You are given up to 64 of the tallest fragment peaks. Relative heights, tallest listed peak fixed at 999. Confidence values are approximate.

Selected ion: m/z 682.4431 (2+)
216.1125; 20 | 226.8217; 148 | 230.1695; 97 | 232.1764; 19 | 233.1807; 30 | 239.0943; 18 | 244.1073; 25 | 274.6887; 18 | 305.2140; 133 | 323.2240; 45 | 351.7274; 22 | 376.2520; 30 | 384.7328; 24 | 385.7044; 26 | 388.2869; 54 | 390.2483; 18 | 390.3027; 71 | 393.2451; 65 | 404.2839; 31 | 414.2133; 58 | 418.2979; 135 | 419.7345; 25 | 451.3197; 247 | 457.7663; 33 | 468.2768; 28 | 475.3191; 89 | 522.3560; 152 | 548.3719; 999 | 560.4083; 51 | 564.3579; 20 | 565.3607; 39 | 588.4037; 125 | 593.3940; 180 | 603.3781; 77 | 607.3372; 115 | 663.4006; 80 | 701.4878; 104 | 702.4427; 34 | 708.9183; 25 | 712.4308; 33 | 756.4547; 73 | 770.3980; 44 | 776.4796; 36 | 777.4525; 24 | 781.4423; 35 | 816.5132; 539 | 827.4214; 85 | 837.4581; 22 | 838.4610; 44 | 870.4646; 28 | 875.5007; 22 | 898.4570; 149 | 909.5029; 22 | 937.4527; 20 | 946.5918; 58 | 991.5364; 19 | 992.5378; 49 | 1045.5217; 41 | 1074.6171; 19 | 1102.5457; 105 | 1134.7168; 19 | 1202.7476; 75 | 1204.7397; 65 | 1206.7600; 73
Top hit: [TMTpro]-LGLLDPK[TMTpro] (near certain)
PTMs: a TMTpro tag on the N-terminus and a TMTpro tag on K7 | Molecular formula: C51[13C]14H112N10[15N]4O16 | Mass error: -1.1 ppm | Bond coverage: 6 of 6 | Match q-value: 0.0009 | Measured neutral mass: 1362.872 Da
Labelled peaks:
305.21  whole tag
390.30  a1
418.30  b1
451.32  y1
475.32  b2
548.37  y2
560.41  a3
588.40  b3
663.40  y3
701.49  b4
776.48  y4
816.51  b5
946.59  y6
Probable co-eluting peptide: [TMTpro]-TSNYGAFGWYAAK[TMTpro]/3 at m/z 682.03, with y2 522.36, y3 593.39, b3 607.34, y4 756.45, b4 770.40, b5 827.42, b6 898.46, b7 1045.52, b8 1102.55

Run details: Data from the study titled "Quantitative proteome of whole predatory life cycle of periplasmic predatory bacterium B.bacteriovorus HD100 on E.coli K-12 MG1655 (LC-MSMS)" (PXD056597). The sample material stems from Bdellovibrio bacteriovorus HD100. Experimental condition: strain: HD100 and K-12 MG1655; material: cell pellet; genotype: wild type; medium: Ca/HEPES buffer. Proteins were proteolysed with trypsin. These spectra were measured on Orbitrap Fusion Lumos.